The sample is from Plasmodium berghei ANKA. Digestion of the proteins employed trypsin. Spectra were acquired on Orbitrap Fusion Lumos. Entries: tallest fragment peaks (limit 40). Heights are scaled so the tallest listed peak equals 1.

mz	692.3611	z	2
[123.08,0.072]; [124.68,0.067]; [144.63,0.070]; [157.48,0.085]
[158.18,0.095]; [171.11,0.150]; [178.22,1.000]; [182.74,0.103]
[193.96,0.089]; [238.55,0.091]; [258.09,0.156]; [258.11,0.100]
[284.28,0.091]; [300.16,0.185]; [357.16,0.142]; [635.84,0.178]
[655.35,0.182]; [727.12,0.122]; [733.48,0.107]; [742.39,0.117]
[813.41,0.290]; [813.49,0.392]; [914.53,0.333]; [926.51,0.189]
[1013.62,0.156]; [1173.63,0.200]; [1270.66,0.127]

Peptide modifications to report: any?
No, none to report.

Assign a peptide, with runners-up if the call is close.
LGEASIASPFTYK
Confidence in the match: 99%

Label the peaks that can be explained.
b2 171.11, internal GEA 258.11, b3 300.16, y5 655.35, y6 742.39, y7 813.41, y8 926.51

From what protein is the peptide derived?
Cation transporting ATPase, putative (PBANKA_0211900, A0A509AGS0), residues 1396 to 1408.

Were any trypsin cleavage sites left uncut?
None were missed.